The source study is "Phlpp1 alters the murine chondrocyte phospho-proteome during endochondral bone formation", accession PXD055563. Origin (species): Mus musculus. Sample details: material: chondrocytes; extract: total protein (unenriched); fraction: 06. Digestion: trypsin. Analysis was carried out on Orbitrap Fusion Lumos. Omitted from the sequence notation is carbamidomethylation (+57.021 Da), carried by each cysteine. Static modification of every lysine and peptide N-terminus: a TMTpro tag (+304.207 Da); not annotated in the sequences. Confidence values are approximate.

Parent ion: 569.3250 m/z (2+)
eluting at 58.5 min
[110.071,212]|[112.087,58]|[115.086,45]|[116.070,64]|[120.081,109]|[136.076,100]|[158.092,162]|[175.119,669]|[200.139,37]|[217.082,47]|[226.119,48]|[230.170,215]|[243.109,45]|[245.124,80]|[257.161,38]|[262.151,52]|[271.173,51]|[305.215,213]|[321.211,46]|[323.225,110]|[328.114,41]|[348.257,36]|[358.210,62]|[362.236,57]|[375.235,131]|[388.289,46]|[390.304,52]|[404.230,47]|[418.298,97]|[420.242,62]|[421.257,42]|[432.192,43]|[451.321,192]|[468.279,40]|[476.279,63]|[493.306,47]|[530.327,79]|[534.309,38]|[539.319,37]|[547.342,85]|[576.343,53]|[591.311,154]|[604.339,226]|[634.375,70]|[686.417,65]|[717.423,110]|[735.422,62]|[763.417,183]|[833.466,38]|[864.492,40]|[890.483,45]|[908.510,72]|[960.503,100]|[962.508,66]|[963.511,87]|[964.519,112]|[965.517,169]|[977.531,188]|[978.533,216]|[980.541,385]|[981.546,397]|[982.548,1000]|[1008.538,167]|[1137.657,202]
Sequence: LESELSR (98%)
PTMs: only the fixed ones | Theoretical neutral mass: 1136.6362 Da | Error: -0.7 ppm | Explained intensity: 27% | Source protein: Girdin (Ccdc88a, Q5SNZ0) | Residues: 325-331 | Protein's organism: Mus musculus
Explained peaks: 175.119 = y1, 262.151 = y2, 375.235 = y3, 591.311 = y5, 418.298 = b1, 547.342 = b2, 634.375 = b3, 763.417 = b4, 158.092 = y1-NH3, 245.124 = y2-NH3, 358.210 = y3-NH3, 390.304 = a1, 735.422 = a4, 112.087 = imm(R-NH3), 305.215 = whole tag
Further peaks fit a co-eluting peptide: GNQIFVR (2+, m/z 569.34): 421.257 = y3, 476.279 = b2, 604.339 = b3, 717.423 = b4, 864.492 = b5